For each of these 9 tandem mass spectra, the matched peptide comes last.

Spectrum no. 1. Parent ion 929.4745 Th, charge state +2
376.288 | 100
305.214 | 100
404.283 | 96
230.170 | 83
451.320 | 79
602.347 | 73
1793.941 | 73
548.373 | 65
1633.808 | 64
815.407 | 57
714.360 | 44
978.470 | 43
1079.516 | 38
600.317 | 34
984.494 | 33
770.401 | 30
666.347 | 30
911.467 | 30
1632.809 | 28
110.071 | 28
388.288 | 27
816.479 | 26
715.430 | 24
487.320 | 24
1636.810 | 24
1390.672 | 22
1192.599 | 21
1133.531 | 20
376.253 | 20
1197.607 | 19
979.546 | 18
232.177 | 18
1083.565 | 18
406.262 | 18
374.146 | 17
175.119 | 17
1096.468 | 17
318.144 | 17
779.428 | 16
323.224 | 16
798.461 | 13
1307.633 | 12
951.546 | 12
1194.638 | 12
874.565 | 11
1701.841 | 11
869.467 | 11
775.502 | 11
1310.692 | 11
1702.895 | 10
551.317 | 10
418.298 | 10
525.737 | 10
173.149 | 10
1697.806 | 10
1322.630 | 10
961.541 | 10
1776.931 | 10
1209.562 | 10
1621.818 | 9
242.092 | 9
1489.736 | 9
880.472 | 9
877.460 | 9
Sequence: [+304.2071]-VM[+15.9949]DLTYTNC[+45.9877]K[+304.2071], good
From protein: Macrophage-expressed gene 1 protein (Mpeg1, A1L314) | Position in protein: 62-71
Matched peaks: 305.214 [intact tag]; 376.288 [a1]; 404.283 [b1]; 451.320 [y1]; 487.320 [b2-CH4SO]; 551.317 [b2]; 600.317 [y2]; 602.347 [b3-CH4SO]; 666.347 [b3]; 714.360 [y3]; 715.430 [b4-CH4SO]; 779.428 [b4]; 815.407 [y4]; 816.479 [b5-CH4SO]; 880.472 [b5]; 978.470 [y5]; 979.546 [b6-CH4SO]; 1079.516 [y6]; 1192.599 [y7]; 1194.638 [b8-CH4SO]; 1307.633 [y8]; 1390.672 [y9-CH4SO]

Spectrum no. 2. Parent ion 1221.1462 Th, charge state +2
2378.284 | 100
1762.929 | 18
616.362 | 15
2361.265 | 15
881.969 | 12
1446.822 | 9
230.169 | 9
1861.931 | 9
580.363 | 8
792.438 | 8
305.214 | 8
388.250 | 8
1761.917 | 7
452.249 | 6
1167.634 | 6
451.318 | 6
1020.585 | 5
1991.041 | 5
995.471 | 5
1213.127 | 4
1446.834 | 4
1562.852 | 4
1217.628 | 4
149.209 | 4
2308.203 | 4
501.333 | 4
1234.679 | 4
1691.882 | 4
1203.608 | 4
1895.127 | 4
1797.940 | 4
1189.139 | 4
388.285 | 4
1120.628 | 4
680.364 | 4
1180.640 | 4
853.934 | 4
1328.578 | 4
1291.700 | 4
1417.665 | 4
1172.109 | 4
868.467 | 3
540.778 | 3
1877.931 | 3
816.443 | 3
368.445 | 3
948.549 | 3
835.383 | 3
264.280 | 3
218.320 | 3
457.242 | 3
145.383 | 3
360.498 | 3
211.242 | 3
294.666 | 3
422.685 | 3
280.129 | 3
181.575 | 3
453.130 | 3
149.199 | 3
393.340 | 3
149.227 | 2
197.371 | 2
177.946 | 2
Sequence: [TMTpro]-M[Oxidation]LDAEDIVNTARPDEK[TMTpro], firm
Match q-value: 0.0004 | From protein: Alpha-actinin-4 (Actn4, P57780) | Position in protein: 241-256
Matched peaks: 305.214 [intact tag]; 451.318 [y1]; 452.249 [b1]; 501.333 [b2-CH4SO]; 580.363 [y2]; 616.362 [b3-CH4SO]; 680.364 [b3]; 792.438 [y4]; 816.443 [b5-CH4SO]; 948.549 [y5]; 995.471 [b6]; 1120.628 [y7]; 1189.139 [precursor-CH4SO 2+]; 1217.628 [y8-NH3]; 1234.679 [y8]; 1446.822 [y10]; 1761.917 [y13]; 1797.940 [b14-CH4SO]; 1861.931 [b14]

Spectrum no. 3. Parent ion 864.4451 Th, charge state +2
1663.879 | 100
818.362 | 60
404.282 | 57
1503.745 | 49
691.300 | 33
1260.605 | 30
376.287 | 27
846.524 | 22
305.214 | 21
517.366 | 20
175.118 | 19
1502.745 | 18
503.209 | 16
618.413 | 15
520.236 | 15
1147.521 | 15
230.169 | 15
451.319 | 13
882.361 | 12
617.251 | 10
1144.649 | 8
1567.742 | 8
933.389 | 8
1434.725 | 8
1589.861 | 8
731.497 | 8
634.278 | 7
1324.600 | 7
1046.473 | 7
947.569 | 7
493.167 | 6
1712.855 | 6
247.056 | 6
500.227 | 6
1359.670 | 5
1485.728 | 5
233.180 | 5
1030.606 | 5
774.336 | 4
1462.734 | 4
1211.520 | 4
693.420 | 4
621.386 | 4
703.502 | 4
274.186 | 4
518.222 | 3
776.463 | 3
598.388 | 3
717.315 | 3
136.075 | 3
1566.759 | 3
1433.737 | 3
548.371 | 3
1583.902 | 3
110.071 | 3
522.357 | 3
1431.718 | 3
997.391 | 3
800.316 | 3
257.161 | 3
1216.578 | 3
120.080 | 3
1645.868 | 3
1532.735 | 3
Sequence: [+304.2071]-VLTLDTM[+15.9949]NPC[+45.9877]VR, good
From protein: Alanine aminotransferase 1 (Gpt, Q8QZR5) | Position in protein: 20-31
Matched peaks: 175.118 [y1]; 257.161 [y2-NH3]; 274.186 [y2]; 305.214 [intact tag]; 376.287 [a1]; 404.282 [b1]; 503.209 [y4-NH3]; 517.366 [b2]; 520.236 [y4]; 617.251 [y5-NH3]; 618.413 [b3]; 634.278 [y5]; 703.502 [a4]; 717.315 [y6-CH4SO]; 731.497 [b4]; 818.362 [y7-CH4SO]; 846.524 [b5]; 882.361 [y7]; 933.389 [y8-CH4SO]; 947.569 [b6]; 997.391 [y8]; 1030.606 [b7-CH4SO]; 1046.473 [y9-CH4SO]; 1144.649 [b8-CH4SO]; 1147.521 [y10-CH4SO]; 1211.520 [y10]; 1260.605 [y11-CH4SO]; 1324.600 [y11]

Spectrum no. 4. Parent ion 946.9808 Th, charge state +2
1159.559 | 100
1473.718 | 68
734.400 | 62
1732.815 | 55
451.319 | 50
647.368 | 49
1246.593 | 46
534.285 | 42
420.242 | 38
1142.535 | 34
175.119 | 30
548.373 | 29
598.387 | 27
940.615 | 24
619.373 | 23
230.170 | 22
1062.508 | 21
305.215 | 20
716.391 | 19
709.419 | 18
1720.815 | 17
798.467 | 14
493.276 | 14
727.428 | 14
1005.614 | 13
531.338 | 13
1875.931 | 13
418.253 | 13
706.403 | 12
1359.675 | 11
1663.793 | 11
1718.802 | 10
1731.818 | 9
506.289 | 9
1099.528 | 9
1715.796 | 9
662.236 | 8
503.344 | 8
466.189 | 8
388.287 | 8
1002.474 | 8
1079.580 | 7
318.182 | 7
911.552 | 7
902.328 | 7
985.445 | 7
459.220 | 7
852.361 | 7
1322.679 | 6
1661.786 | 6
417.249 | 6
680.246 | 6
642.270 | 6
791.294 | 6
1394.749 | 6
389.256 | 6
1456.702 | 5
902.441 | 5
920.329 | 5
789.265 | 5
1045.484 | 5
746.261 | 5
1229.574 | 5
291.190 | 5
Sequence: [+304.2071]-DNLSPPLGQC[+45.9877]LTER, good
From protein: Prothrombin (F2, P19221) | Position in protein: 206-219
Matched peaks: 175.119 [y1]; 305.215 [intact tag]; 420.242 [b1]; 493.276 [internal PPLGQ]; 506.289 [a2]; 534.285 [b2]; 619.373 [a3]; 642.270 [internal PPLGQC[+45.9877]]; 647.368 [b3]; 706.403 [a4]; 716.391 [b4-H2O]; 734.400 [b4]; 1045.484 [y9-NH3]; 1062.508 [y9]; 1142.535 [y10-NH3]; 1159.559 [y10]; 1229.574 [y11-NH3]; 1246.593 [y11]; 1359.675 [y12]; 1456.702 [y13-NH3]; 1473.718 [y13]

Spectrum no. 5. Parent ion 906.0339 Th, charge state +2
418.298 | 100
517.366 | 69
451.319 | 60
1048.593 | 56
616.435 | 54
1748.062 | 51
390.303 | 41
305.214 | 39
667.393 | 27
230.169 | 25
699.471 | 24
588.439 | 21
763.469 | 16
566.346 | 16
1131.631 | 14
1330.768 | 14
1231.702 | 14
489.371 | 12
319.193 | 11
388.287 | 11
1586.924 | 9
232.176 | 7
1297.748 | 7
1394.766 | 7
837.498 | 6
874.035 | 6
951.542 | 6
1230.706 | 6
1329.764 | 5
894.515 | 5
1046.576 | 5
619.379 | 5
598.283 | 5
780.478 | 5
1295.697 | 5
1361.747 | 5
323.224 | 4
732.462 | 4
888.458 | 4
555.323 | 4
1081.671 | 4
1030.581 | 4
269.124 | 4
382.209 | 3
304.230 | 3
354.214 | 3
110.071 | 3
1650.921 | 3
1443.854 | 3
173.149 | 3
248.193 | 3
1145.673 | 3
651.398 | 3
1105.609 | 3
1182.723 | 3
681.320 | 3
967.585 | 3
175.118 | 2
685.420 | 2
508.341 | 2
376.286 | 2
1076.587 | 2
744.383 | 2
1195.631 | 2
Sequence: [TMTpro]-IVVM[Oxidation]PGGGITDK[TMTpro], firm
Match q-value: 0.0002 | From protein: Copper homeostasis protein cutC homolog (Cutc, Q9D8X1) | Position in protein: 195-206
Matched peaks: 269.124 [internal PGGG]; 305.214 [intact tag]; 382.209 [internal PGGGI]; 390.303 [a1]; 418.298 [b1]; 451.319 [y1]; 489.371 [a2]; 517.366 [b2]; 566.346 [y2]; 588.439 [a3]; 616.435 [b3]; 667.393 [y3]; 699.471 [b4-CH4SO]; 763.469 [b4]; 780.478 [y4]; 837.498 [y5]; 874.035 [precursor-CH4SO 2+]; 894.515 [y6]; 951.542 [y7]; 967.585 [b8-CH4SO]; 1030.581 [y8-H2O]; 1048.593 [y8]; 1131.631 [y9-CH4SO]; 1195.631 [y9]; 1230.706 [y10-CH4SO]; 1329.764 [y11-CH4SO]

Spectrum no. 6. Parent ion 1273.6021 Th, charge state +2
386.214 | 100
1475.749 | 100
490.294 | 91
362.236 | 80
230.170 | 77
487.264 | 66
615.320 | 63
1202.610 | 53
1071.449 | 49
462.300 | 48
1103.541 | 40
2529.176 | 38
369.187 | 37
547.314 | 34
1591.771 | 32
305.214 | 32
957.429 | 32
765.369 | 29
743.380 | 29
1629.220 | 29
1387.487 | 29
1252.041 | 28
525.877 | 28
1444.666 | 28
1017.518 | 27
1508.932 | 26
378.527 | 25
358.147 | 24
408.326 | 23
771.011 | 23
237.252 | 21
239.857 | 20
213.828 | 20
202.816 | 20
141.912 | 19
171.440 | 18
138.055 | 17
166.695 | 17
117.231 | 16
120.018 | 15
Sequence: [+304.2071]-GQGPC[+45.9877]YDSSVVSSSVQGATPGGR, good
From protein: Envelope polyprotein (env, A0A345IT93) | Position in protein: 68-90
Matched peaks: 305.214 [intact tag]; 362.236 [b1]; 369.187 [y4-NH3]; 386.214 [y4]; 462.300 [a2]; 487.264 [y5]; 490.294 [b2]; 547.314 [b3]; 615.320 [y7]; 743.380 [y8]; 1071.449 [b7]; 1103.541 [y12]; 1202.610 [y13]; 1475.749 [y16]

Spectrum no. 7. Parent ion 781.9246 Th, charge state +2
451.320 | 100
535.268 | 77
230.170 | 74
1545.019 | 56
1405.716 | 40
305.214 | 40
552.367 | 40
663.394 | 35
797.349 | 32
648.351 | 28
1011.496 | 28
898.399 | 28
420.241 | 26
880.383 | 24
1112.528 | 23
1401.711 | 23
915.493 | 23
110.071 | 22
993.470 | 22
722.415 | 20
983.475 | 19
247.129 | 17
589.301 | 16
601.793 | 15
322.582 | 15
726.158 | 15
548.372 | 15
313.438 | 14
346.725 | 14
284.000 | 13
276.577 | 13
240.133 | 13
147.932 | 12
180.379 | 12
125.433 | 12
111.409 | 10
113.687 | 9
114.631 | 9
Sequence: [+304.2071]-DDIC[+45.9877]TITK[+304.2071], good
From protein: Di-N-acetylchitobiase (Ctbs, Q8R242) | Position in protein: 250-257
Matched peaks: 305.214 [intact tag]; 420.241 [b1]; 451.320 [y1]; 535.268 [b2]; 552.367 [y2]; 648.351 [b3]; 797.349 [b4]; 880.383 [b5-H2O]; 898.399 [b5]; 915.493 [y5]; 993.470 [b6-H2O]; 1112.528 [b7]

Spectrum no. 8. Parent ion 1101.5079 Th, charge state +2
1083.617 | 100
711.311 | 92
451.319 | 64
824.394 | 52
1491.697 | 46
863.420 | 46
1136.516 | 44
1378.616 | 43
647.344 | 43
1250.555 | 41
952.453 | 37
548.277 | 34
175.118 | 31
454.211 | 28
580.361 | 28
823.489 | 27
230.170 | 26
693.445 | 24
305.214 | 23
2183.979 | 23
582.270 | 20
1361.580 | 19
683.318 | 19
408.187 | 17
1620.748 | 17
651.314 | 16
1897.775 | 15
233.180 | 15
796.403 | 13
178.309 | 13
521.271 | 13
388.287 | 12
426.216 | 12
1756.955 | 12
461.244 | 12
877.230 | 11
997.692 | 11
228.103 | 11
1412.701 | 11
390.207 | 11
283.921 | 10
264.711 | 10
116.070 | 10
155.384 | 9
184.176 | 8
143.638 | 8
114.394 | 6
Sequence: [+304.2071]-C[+45.9877]QEIQNGSESEVSASQR, good
From protein: Protein SGT1 homolog (Sugt1, Q9CX34) | Position in protein: 122-138
Matched peaks: 175.118 [y1]; 305.214 [intact tag]; 390.207 [y3]; 426.216 [a1]; 454.211 [b1]; 461.244 [y4]; 548.277 [y5]; 582.270 [b2]; 647.344 [y6]; 683.318 [a3]; 711.311 [b3]; 796.403 [a4]; 824.394 [b4]; 863.420 [y8]; 952.453 [b5]; 1136.516 [y11]; 1250.555 [y12]; 1361.580 [y13-NH3]; 1378.616 [y13]; 1491.697 [y14]; 1620.748 [y15]

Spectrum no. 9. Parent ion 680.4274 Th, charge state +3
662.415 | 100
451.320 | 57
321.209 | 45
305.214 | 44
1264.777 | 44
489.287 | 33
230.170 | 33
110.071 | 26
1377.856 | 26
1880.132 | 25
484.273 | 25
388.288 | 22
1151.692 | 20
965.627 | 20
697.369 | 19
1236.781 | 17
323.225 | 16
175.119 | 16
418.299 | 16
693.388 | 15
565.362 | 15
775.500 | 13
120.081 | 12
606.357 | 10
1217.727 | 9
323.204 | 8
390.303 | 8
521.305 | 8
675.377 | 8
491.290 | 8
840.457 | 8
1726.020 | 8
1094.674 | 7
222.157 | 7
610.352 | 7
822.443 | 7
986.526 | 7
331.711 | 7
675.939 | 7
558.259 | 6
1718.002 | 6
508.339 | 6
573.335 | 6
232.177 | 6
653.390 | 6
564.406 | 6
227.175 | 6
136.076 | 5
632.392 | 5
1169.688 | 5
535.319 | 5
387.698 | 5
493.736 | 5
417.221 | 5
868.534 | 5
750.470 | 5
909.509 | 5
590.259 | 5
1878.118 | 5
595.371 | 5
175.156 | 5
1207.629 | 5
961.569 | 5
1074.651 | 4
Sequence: [TMTpro]-LK[TMTpro]DEGLLPNK[TMTpro], firm
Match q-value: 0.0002 | From protein: Leucine carboxyl methyltransferase 1 (Lcmt1, A2RTH5) | Position in protein: 106-115
Matched peaks: 305.214 [intact tag]; 331.711 [y3 2+]; 390.303 [a1]; 418.299 [b1]; 451.320 [y1]; 565.362 [y2]; 662.415 [y3]; 775.500 [y4]; 965.627 [b3]; 1074.651 [y7]; 1094.674 [b4]; 1151.692 [b5]; 1236.781 [a6]; 1264.777 [b6]; 1377.856 [b7]

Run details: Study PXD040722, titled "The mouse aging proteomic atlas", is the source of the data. Biological source: Mus musculus. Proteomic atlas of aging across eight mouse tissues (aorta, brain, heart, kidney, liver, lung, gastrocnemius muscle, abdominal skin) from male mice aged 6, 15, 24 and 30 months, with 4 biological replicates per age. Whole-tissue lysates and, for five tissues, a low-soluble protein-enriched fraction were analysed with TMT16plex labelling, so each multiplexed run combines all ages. The digestion used trypsin. What were the spectra measured on? Orbitrap Fusion Lumos.